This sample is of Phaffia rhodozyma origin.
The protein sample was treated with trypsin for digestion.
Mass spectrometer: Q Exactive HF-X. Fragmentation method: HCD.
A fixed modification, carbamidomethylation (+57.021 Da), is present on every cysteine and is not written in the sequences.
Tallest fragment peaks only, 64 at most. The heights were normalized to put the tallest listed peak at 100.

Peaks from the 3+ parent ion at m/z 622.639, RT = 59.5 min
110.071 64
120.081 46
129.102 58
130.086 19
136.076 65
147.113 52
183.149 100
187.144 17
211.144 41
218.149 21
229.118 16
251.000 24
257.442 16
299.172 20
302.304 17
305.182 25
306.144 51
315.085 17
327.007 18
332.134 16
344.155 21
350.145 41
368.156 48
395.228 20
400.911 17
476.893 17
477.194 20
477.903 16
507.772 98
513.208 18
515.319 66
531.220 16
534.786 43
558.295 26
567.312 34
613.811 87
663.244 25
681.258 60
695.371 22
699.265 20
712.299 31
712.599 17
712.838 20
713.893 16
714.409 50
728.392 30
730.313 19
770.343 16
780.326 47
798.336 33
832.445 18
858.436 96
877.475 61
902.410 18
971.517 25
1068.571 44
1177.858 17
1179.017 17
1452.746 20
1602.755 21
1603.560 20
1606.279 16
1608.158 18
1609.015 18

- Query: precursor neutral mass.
  It comes to 1864.895 Da, via (m/z − 1.00728) × 3.

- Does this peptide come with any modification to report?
  Nope.

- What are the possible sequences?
  DQHGSSSVPIYQTATFK
Match confidence: 99%

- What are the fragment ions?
  110.071 → imm. H
120.081 → imm. F
129.102 → y1-H2O
130.086 → y1-NH3
136.076 → imm. Y
147.113 → y1
395.228 → y3
534.786 → y9++
567.312 → y5
681.258 → b7-H2O
695.371 → y6
699.265 → b7
770.343 → a8
780.326 → b8-H2O
798.336 → b8
858.436 → y7
971.517 → y8
1068.571 → y9